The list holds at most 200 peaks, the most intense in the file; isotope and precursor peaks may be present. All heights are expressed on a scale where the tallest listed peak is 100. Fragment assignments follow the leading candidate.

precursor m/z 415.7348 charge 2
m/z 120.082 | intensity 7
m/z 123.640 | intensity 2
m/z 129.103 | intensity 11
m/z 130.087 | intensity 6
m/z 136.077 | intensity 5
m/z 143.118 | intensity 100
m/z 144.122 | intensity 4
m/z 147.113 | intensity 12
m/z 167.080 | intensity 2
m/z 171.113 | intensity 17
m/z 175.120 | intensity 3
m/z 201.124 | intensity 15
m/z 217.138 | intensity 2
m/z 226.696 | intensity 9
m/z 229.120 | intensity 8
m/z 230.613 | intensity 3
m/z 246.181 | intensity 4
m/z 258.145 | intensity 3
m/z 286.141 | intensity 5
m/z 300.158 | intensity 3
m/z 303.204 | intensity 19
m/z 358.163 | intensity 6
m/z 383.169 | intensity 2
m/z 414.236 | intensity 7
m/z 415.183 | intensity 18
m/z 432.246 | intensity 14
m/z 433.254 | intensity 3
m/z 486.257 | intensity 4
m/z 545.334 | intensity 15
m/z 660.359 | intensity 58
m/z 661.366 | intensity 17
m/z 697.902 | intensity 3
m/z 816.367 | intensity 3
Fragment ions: 147.113 y1, 246.181 y2, 303.204 y3, 432.246 y4, 545.334 y5, 660.359 y6, 171.113 b2, 286.141 b3, 129.103 y1-H2O, 130.087 y1-NH3, 414.236 y4-H2O, 143.118 a2, 258.145 a3, 201.124 int(LD-CO), 229.120 int(LD), 300.158 int(IEG), 358.163 int(DIE), 415.183 int(DIEG), 144.122 a2 M+1, 661.366 y6 M+1
Leading candidate: GLDIEGVK
ID confidence: 99%
Other contenders: none found
Theoretical neutral mass: 829.4545 Da
Error: +0.6 ppm
Intensity explained: 88%
Taxon: Homo sapiens
Precursor neutral mass: 829.455 Da
Order not shown by the fragments: G1-L2

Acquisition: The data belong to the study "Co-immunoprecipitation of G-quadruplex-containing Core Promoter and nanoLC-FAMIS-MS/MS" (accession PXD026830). Biological source: Homo sapiens. Digested with trypsin. Which instrument and fragmentation? Orbitrap Exploris 480 and HCD.